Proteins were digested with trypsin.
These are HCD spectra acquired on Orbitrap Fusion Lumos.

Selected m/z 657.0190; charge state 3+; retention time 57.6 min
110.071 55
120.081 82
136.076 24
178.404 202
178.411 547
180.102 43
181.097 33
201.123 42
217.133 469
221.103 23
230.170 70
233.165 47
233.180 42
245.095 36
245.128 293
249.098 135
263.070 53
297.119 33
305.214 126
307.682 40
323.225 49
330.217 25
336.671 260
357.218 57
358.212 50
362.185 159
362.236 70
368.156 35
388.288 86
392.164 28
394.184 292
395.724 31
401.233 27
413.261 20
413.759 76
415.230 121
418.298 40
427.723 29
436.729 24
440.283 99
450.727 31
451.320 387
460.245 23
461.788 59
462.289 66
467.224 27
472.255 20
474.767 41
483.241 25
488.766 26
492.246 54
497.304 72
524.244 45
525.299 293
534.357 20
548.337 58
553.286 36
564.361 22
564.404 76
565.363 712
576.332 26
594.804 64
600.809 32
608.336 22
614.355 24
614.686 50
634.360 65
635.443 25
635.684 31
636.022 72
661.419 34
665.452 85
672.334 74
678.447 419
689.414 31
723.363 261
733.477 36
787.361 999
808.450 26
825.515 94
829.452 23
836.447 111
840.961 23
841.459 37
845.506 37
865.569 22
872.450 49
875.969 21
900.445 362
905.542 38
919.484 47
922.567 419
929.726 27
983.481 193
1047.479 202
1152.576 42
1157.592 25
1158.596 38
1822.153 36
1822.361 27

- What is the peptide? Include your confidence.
  [TMTpro]-GYM[Oxidation]DLM[Oxidation]PFINK[TMTpro] (near certain)

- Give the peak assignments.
  y1 = 451.320 | y2 = 565.363 | y3 = 678.447 | y4 = 825.515 | y4^2+ = 413.261 | y5 = 922.567 | y5^2+ = 461.788 | b1 = 362.236 | b2 = 525.299 | b3 = 672.334 | b4 = 787.361 | b5 = 900.445 | b6 = 1047.479 | y2-17 = 548.337 | y3-17 = 661.419 | y5-17 = 905.542 | b3-64 = 608.336 | b4-64 = 723.363 | b5-64 = 836.447 | b6-64 = 983.481 | a2 = 497.304 | a5 = 872.450 | precursor-64^3+ = 635.684 | internal PF-28 = 217.133 | internal M[Oxidation]P = 245.095 | internal PF = 245.128 | internal M[Oxidation]D = 263.070 | internal PFI = 358.212 | internal M[Oxidation]PF = 392.164 | internal PFIN = 472.255 | imm(F) = 120.081 | imm(Y) = 136.076 | cleaved tag = 305.214 | y5^2+ isotope = 462.289

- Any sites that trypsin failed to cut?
  There are none.

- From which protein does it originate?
  Thioredoxin-like protein 1 (TXNL1, O43396), residues 122 to 132.